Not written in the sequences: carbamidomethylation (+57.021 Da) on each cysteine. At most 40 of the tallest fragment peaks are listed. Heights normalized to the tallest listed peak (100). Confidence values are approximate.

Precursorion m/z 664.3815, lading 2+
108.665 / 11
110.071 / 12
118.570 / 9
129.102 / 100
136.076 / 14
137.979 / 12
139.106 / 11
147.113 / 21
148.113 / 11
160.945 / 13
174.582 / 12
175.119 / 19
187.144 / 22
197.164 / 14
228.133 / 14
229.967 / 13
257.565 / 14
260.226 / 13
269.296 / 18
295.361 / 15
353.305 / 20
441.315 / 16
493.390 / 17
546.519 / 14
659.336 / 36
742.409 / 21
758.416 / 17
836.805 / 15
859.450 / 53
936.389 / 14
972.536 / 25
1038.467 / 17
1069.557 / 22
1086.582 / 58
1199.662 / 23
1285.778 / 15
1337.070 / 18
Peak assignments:
129.102	y1-H2O
147.113	y1
659.336	y7
859.450	y9
972.536	y10
1069.557	y11-NH3
1086.582	y11
1199.662	y12
Peptide matches:
- KINITVTGTGVN[Ammonia-loss]K | 0.70

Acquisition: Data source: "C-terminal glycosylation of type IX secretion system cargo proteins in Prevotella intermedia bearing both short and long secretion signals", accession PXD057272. Origin (species): Prevotella intermedia ATCC 25611 = DSM 20706. Sample conditions: strain: ATCC 25611; medium: brain-heart infusion and tryptic soy broth with hemin, vitamin K and cysteine; time: 24 h growth. The proteins were cleaved with trypsin. Mass spectrometer: Orbitrap Fusion Lumos.